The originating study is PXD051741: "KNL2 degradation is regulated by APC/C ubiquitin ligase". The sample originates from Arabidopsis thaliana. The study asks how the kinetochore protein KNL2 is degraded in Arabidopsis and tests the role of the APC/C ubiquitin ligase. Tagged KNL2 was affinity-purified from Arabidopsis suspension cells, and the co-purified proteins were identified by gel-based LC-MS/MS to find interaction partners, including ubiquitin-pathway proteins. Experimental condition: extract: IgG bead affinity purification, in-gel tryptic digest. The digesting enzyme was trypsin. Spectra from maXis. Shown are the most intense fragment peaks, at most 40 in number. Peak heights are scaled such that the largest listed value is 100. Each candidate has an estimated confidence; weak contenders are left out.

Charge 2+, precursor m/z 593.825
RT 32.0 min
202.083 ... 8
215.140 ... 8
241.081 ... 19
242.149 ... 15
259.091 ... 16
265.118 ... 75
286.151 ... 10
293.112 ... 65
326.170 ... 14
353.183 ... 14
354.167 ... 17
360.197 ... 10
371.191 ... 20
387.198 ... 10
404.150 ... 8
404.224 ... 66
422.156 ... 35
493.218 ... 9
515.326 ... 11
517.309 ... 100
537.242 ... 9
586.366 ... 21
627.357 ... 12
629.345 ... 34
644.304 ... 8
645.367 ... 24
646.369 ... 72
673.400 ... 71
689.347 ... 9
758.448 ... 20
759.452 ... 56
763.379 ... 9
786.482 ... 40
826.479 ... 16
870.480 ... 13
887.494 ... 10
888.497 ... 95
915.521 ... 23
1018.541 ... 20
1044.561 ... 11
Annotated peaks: 515.326 = y4; 586.366 = y5; 673.400 = y6; 786.482 = y7; 915.521 = y8; 1044.561 = y9
Likeliest peptide: AAEEISAQVLR, almost certain
Molecular formula: C50H87N15O18 | Monoisotopic mass: 1185.6354 Da | Explained intensity: 16% | Measured neutral mass: 1185.635 Da | Peptide ends: one end was not made by the enzyme | Stretches of unproven order: Q8-R11